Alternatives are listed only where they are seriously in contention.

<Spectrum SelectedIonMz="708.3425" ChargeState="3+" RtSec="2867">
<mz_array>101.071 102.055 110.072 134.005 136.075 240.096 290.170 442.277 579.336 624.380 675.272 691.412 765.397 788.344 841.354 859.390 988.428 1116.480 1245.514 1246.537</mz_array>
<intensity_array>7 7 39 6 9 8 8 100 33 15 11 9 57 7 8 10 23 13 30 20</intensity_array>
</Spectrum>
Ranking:
- [Gln->pyro-Glu]-QYEDRIAEQEIGEHPLGR	99%
Chemical formula: C91H139N27O32 | Monoisotopic mass: 2122.0079 Da | Precursor error: -1.1 ppm | Explained intensity: 84% | Source protein: Alkaline phosphatase (AFUA_2G03110, Q4WI47) | Protein positions: 215-232 | Measured neutral mass: 2122.006 Da | Stretches of unproven order: Q1-R5, G12-E13, P15-R18
Matched peaks: immonium Q (101.071); immonium E (102.055); immonium H (110.072); immonium Y (136.075); y5^2 (290.170); y4 (442.277); y5 (579.336); b5 (675.272); y7 (765.397); b6 (788.344); b7 (859.390); b8 (988.428); b9 (1116.480); b10 (1245.514)

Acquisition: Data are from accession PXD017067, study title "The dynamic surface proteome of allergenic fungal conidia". The peptides result from digestion with trypsin. Acquired on Q Exactive.